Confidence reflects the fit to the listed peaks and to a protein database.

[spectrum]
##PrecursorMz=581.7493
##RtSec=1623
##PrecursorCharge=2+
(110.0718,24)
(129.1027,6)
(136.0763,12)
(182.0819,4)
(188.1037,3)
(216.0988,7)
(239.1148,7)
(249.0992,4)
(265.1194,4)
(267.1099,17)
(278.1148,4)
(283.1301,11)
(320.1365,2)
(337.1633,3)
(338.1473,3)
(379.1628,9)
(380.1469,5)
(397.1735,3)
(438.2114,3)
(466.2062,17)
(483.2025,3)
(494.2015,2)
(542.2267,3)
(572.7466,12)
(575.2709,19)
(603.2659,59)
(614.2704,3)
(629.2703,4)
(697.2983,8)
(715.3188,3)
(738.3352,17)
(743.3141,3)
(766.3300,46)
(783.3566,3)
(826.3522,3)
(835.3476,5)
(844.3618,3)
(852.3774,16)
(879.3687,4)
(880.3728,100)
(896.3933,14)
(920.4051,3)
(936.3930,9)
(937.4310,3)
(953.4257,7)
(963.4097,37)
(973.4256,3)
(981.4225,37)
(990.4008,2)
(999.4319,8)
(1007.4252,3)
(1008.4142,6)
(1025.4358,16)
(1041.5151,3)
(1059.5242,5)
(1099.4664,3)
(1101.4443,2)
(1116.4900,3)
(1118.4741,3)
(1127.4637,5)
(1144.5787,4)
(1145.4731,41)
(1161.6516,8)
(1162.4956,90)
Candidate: HEAQHYNTY 0.99
Chemical formula: C51H67N15O17
Calculated monoisotopic mass: 1161.4839 Da
Matched intensity: 82%
Source protein: Zinc finger protein 292 (ZNF292, O60281)
Taxon: Homo sapiens
Residues the ladder does not order: none
Annotated peaks: 110.0718 = imm(H); 136.0763 = imm(Y); 182.0819 = y1; 188.1037 = int(NT-CO); 216.0988 = int(NT); 239.1148 = a2; 249.0992 = b2-H2O; 265.1194 = y2-H2O; 267.1099 = b2; 278.1148 = int(YN); 283.1301 = y2; 320.1365 = b3-H2O; 337.1633 = int(AQH); 338.1473 = b3; 379.1628 = y3-H2O; 380.1469 = y3-NH3; 397.1735 = y3; 438.2114 = a4; 466.2062 = b4; 542.2267 = y4-H2O; 572.7466 = parent-H2O++; 575.2709 = a5; 603.2659 = b5; 697.2983 = y5; 738.3352 = a6; 766.3300 = b6; 852.3774 = a7; 879.3687 = y7-NH3; 880.3728 = b7; 896.3933 = y7; 953.4257 = a8; 963.4097 = b8-H2O; 981.4225 = b8; 1007.4252 = y8-H2O; 1008.4142 = y8-NH3; 1025.4358 = y8; 1162.4956 = parent

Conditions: The material is from Homo sapiens. Sample details: strain: HCT116; material: colon cancer cells. Enzyme field: none; sample not digested. Data were collected on Orbitrap Fusion Lumos.